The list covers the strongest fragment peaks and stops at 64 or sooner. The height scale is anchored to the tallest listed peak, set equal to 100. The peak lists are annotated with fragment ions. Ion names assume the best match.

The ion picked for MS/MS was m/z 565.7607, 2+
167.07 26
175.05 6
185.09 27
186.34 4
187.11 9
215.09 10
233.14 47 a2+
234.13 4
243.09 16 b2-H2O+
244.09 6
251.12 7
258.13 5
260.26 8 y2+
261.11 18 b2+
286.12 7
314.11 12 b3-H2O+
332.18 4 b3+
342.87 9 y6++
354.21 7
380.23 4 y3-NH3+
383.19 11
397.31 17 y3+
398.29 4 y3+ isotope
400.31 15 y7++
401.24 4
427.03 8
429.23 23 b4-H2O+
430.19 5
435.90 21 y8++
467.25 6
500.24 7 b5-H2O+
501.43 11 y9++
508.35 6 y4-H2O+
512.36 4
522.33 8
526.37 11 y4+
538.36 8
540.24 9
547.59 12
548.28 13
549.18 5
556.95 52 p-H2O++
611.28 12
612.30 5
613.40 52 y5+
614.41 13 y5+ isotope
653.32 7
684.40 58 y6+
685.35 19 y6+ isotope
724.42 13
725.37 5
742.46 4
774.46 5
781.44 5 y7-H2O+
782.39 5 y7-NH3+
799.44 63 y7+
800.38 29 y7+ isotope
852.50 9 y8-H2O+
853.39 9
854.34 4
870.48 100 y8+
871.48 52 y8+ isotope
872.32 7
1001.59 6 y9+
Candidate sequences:
1) EMADASEHLK	99%
Modified residues: none
Mass error: -0.5 ppm
Share of listed intensity explained: 71%
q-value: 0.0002
Neutral mass: 1129.507 Da

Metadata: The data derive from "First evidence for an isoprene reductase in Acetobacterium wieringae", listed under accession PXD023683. Conditions of this sample: organism: enrichment culture (Acetobacterium wieringae and Comamonas sp.); material: cells; medium: H2/bicarbonate minimal medium; treatment: no isoprene; time: 10 days. The enzyme used for digestion was trypsin. Acquisition details: instrument Orbitrap Fusion Lumos, fragmentation HCD. Fragment masses are of low resolution, good to about 0.5 m/z.